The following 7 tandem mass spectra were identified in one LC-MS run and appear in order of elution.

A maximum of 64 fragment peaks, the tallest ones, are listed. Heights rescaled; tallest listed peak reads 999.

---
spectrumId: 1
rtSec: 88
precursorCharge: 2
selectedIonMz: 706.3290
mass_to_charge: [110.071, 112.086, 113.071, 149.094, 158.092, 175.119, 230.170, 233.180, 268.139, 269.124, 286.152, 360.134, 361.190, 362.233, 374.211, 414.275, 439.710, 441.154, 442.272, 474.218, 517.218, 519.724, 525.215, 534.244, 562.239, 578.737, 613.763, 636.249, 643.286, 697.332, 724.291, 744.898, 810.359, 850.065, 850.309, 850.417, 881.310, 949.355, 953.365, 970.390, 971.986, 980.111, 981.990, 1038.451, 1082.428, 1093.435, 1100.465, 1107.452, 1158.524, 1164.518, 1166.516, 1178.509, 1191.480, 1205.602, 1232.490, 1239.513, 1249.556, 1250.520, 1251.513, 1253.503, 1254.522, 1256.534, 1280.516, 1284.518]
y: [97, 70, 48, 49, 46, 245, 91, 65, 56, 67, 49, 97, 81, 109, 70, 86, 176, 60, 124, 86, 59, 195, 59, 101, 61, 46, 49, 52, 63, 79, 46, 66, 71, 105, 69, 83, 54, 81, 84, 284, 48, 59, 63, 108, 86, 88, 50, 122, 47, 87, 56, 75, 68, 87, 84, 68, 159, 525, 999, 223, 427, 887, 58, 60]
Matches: {"[+304.2071]-HC[+57.0215]FEC[+57.0215]AQR": "99%"}
Error: -1.6 ppm
Explained intensity: 25%
Backbone bonds with an ion: 5 of 7
From protein: Arf-GAP domain and FG repeat-containing protein 2 (AGFG2, O95081)
Measured neutral mass: 1410.643 Da
Ion assignments:
m/z 110.071: imm. H
m/z 112.086: imm. R-NH3
m/z 158.092: y1-NH3
m/z 175.119: y1
m/z 286.152: y2-NH3
m/z 360.134: C[+57.0215]AQ internal
m/z 374.211: y3
m/z 414.275: a1
m/z 439.710: b4++
m/z 442.272: b1
m/z 517.218: y4-NH3
m/z 519.724: b5++
m/z 534.244: y4
m/z 697.332: prec-H2O++
m/z 810.359: y6
m/z 953.365: y7-NH3
m/z 970.390: y7
m/z 1038.451: b5

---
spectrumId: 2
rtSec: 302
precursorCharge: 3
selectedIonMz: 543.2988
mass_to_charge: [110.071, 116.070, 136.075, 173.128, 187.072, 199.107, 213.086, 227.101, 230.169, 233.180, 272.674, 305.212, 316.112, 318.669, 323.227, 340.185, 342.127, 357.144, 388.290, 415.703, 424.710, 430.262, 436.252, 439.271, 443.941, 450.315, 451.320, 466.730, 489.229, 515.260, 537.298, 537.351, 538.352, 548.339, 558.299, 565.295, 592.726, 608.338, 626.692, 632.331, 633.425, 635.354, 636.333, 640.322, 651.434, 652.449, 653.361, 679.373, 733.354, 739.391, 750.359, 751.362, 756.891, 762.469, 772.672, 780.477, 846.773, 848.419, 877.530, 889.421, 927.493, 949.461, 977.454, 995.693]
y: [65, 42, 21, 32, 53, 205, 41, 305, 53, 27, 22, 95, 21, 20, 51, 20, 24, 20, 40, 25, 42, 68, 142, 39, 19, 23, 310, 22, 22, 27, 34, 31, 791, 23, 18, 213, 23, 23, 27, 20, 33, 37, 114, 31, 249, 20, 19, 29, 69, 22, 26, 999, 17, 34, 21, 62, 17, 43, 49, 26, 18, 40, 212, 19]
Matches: {"[+304.2071]-MEADPELSK[+304.2071]": "99%"}
Error: -2.4 ppm
Explained intensity: 81%
Backbone bonds with an ion: 8 of 8
From protein: U5 small nuclear ribonucleoprotein 200 kDa helicase (SNRNP200, O75643)
Measured neutral mass: 1626.875 Da
Ion assignments:
m/z 187.072: AD internal
m/z 199.107: PE-CO internal
m/z 213.086: DP internal
m/z 227.101: PE internal
m/z 305.212: cleaved tag
m/z 316.112: EAD internal
m/z 340.185: PEL internal
m/z 342.127: DPE internal
m/z 430.262: y5-H2O++
m/z 436.252: b1
m/z 439.271: y5++
m/z 451.320: y1
m/z 537.298: prec-H2O+++
m/z 538.352: y2
m/z 565.295: b2
m/z 608.338: a3
m/z 633.425: y3-H2O
m/z 636.333: b3
m/z 651.434: y3
m/z 733.354: b4-H2O
m/z 751.362: b4
m/z 762.469: y4-H2O
m/z 780.477: y4
m/z 848.419: b5
m/z 877.530: y5
m/z 949.461: a6
m/z 977.454: b6

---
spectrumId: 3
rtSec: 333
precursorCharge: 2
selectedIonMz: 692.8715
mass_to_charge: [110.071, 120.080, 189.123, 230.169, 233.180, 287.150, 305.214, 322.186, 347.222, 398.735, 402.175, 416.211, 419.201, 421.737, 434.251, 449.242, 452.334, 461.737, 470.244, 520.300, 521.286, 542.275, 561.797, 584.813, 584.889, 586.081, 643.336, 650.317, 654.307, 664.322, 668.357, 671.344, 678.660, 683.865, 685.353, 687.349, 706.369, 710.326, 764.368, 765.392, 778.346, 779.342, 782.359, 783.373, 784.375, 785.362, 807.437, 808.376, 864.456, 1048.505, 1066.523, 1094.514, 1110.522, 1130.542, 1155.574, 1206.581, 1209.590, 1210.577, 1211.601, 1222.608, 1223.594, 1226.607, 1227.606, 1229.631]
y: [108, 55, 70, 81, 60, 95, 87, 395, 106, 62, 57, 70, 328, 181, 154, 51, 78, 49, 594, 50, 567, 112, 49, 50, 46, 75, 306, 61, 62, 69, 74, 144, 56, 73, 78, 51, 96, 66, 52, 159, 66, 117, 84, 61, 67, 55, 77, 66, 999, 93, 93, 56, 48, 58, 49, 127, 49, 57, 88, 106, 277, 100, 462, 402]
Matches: {"[+304.2071]-TDFRDGSIAV": "90%"}
Error: -2.5 ppm
Explained intensity: 37%
Backbone bonds with an ion: 5 of 9
From protein: 2-hydroxyacyl-CoA lyase 2 (ILVBL, A1L0T0)
Measured neutral mass: 1383.728 Da
Ion assignments:
m/z 120.080: imm. F
m/z 189.123: y2
m/z 305.214: cleaved tag
m/z 419.201: DFR internal
m/z 461.737: b5-NH3++
m/z 470.244: b5++
m/z 521.286: b2
m/z 542.275: b7++
m/z 668.357: b3
m/z 683.865: prec-H2O++
m/z 807.437: b4-NH3
m/z 864.456: y8
m/z 1066.523: b7-NH3

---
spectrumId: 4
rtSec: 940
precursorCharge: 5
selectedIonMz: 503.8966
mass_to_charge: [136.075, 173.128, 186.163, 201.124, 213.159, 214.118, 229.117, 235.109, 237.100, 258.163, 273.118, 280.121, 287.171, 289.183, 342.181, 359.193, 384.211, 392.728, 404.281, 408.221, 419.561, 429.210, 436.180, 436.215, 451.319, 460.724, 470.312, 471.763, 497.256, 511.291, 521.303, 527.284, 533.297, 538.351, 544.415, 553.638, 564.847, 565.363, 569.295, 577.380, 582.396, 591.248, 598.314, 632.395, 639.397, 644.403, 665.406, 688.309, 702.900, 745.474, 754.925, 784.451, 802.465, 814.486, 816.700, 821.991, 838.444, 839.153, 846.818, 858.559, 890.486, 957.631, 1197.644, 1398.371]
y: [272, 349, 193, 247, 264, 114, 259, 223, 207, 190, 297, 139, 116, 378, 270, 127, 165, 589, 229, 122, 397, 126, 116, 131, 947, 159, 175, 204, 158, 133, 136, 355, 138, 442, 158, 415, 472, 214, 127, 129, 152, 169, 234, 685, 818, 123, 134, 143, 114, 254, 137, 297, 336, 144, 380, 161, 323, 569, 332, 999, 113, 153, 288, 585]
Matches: {"[+304.2071]-VLDLIVNGISINSAYTSK[+304.2071]": "99%"}
Error: -3.5 ppm
Explained intensity: 41%
Backbone bonds with an ion: 9 of 17
From protein: Plasma membrane calcium-transporting ATPase 4 (ATP2B4, P23634)
Measured neutral mass: 2514.447 Da
Ion assignments:
m/z 136.075: imm. Y
m/z 273.118: NSA internal
m/z 392.728: y4-H2O++
m/z 404.281: b1
m/z 436.180: NSAY internal
m/z 451.319: y1
m/z 471.763: y6-H2O++
m/z 538.351: y2
m/z 632.395: b3
m/z 639.397: y3
m/z 745.474: b4
m/z 784.451: y4-H2O
m/z 802.465: y4
m/z 839.153: prec+++
m/z 858.559: b5
m/z 957.631: b6

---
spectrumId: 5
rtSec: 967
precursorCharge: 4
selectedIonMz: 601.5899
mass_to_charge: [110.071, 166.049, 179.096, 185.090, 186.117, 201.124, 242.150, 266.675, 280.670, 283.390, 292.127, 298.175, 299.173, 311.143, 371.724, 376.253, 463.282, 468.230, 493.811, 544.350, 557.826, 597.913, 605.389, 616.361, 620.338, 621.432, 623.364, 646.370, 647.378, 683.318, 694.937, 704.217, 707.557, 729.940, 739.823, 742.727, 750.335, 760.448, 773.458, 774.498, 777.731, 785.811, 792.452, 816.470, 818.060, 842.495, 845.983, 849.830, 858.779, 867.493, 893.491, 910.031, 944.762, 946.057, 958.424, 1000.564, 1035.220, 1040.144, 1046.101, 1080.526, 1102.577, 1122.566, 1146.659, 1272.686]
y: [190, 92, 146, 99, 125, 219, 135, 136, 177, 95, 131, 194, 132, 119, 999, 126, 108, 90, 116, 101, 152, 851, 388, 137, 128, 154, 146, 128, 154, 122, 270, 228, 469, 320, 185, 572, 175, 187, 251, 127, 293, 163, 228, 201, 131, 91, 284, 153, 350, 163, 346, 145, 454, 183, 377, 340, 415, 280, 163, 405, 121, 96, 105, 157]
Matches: {"[+304.2071]-ASPLSLLQMASPSGLC[+57.0215]VLVR": "90%"}
Error: -1.9 ppm
Explained intensity: 15%
Backbone bonds with an ion: 6 of 19
From protein: Exonuclease 3'-5' domain-containing protein 2 (EXD2, Q9NVH0)
Measured neutral mass: 2402.330 Da
Ion assignments:
m/z 371.724: y6-NH3++
m/z 376.253: b1
m/z 463.282: b2
m/z 646.370: y5
m/z 760.448: b5
m/z 816.470: y7
m/z 1000.564: y9

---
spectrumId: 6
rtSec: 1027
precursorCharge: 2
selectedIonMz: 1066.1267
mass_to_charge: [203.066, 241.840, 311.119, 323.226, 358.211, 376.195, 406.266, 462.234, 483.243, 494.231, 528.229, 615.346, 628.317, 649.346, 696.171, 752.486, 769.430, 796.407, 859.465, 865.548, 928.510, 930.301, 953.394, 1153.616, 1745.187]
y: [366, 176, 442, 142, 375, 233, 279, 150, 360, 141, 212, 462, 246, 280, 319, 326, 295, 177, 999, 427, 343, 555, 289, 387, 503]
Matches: {"[+304.2071]-TDQFPLFLIIMGK[+304.2071]": "90%"}
Error: -0.9 ppm
Explained intensity: 18%
Backbone bonds with an ion: 5 of 12
From protein: FAS-associated factor 1 (FAF1, Q9UNN5)
Measured neutral mass: 2130.239 Da
Ion assignments:
m/z 406.266: b1
m/z 649.346: b3
m/z 796.407: b4
m/z 865.548: y5
m/z 1153.616: b7

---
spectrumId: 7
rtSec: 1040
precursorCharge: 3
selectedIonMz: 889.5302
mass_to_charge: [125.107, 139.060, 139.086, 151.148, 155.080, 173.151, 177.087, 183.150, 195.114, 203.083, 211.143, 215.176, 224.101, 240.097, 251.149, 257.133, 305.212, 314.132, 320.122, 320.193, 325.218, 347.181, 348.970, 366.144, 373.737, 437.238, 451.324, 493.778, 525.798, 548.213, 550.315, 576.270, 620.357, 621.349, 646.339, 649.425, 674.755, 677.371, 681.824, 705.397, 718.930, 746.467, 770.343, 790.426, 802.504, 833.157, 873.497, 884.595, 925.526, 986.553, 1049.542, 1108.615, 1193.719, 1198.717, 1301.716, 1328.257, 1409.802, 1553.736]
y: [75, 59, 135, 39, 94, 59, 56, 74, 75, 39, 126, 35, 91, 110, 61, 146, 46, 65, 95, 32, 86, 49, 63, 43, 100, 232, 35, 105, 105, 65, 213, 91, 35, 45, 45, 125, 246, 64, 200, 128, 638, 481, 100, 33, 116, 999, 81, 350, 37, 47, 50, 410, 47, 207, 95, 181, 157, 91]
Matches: {"[+304.2071]-YYELLLVNPIWLVPPTK[+304.2071]": "90%"}
Error: -2.1 ppm
Explained intensity: 16%
Backbone bonds with an ion: 6 of 16
From protein: Chloride channel CLIC-like protein 1 (CLCC1, Q96S66)
Measured neutral mass: 2665.569 Da
Ion assignments:
m/z 325.218: y3++
m/z 373.737: y4++
m/z 451.324: y1
m/z 649.425: y3
m/z 746.467: y4
m/z 986.553: b5
m/z 1198.717: b7
m/z 1409.802: b9

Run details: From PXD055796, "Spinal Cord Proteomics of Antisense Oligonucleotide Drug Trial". The sample was sourced from Homo sapiens. Recorded for this sample: run type: fraction series; material: spinal cord tissue; extract: high-pH reversed-phase peptide fraction; fraction: 56. Enzyme used for proteolysis: trypsin. Spectra were acquired by HCD fragmentation; the instrument was Orbitrap Astral.